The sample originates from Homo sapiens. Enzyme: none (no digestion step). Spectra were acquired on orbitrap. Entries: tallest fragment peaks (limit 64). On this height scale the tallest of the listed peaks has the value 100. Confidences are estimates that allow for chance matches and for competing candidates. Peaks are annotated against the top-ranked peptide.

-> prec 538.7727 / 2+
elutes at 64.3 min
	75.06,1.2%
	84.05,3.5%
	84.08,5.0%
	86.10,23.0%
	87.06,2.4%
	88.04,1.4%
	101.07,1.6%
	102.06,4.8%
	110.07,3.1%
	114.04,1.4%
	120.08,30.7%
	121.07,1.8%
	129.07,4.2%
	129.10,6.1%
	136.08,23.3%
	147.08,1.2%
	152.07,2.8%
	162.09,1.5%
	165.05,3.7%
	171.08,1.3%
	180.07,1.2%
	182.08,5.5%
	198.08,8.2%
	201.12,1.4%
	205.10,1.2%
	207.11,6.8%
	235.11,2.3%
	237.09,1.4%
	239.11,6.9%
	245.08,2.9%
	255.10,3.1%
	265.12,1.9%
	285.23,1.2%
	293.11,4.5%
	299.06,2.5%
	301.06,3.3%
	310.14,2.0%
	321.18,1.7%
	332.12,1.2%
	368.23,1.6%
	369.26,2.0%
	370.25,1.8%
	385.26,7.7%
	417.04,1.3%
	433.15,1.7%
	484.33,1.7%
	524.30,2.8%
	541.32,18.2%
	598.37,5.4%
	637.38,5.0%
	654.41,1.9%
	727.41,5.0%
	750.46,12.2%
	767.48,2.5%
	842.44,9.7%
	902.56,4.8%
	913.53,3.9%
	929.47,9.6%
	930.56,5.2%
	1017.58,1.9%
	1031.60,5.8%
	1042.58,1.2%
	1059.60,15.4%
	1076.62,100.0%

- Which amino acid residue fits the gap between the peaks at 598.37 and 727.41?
  A residue mass of 129.04, that of glutamate (E), matches the observed gap of 129.04.

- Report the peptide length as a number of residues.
  Its length is 9 residues.

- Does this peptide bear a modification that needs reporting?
  No.

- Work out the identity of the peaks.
  y3 385.26 | y4 484.33 | y5 598.37 | y6 727.41 | y7 842.44 | y8 929.47 | b2 235.11 | y3-NH3 368.23 | a2 207.11 | imm. E-H2O 84.05 | imm. L/I 86.10 | imm. N 87.06 | imm. D 88.04 | imm. E 102.06 | imm. F 120.08

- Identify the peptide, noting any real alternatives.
  FSDENVPRL, 99%

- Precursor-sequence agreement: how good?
  theoretical_mz=538.7722; error=+1.0 ppm.

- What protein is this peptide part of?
  Myb-binding protein 1A (MYBBP1A, Q9BQG0), residues 239 to 247.

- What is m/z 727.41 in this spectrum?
  The signal at m/z 727.41 is annotated y6: the last 6 residues (ENVPRL), charge 1+.

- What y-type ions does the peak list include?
  y3, y4, y5, y6, y7 and y8.